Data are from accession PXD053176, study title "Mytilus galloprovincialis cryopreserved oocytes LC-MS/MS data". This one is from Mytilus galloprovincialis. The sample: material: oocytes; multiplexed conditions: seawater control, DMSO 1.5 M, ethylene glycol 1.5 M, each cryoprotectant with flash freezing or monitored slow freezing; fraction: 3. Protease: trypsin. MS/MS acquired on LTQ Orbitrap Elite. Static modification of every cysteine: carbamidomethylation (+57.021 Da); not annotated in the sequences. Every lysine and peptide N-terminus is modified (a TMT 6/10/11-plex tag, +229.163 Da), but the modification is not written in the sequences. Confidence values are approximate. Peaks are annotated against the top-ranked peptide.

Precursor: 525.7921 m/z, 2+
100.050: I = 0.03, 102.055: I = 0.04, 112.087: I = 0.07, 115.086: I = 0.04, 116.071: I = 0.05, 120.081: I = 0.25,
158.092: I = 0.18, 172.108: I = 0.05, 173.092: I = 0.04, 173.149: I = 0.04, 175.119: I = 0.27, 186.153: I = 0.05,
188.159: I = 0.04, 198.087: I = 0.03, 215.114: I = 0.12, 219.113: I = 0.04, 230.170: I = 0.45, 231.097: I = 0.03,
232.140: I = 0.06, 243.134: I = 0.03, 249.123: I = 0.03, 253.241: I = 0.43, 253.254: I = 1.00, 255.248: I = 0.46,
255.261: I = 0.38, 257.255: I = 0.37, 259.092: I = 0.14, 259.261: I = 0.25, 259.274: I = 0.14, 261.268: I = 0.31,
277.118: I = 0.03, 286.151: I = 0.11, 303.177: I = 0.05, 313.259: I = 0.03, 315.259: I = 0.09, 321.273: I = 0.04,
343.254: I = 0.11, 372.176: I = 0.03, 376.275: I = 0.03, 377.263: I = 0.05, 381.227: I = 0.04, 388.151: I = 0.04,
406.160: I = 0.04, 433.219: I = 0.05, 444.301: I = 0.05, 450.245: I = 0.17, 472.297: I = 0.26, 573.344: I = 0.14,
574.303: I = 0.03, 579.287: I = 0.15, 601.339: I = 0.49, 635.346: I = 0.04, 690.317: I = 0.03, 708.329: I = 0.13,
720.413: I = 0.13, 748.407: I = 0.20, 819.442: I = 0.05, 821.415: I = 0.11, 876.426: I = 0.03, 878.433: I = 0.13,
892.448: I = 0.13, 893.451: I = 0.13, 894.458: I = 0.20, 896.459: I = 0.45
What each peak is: 102.055 (imm. E); 112.087 (imm. R-NH3); 120.081 (imm. F); 158.092 (y1-NH3); 175.119 (y1); 215.114 (y2-NH3); 230.170 (intact tag); 232.140 (y2); 286.151 (y3-NH3); 303.177 (y3); 315.259 (a1); 343.254 (b1); 388.151 (int. EEF-H2O); 406.160 (int. EEF); 433.219 (y4-NH3); 444.301 (a2); 450.245 (y4); 472.297 (b2); 573.344 (a3); 579.287 (y5); 601.339 (b3); 690.317 (y6-H2O); 708.329 (y6); 720.413 (a4); 748.407 (b4); 819.442 (b5)
Best candidate: LEEFAGR (confident, 99%)
PTMs: only the fixed ones
Elemental formula: C44[13C]4H76N11[15N]O14
Monoisotopic mass: 1049.5708 Da
Error: -1.1 ppm
Explained intensity: 41%
Backbone bonds with an ion: 6 of 6
Order not shown by the fragments: none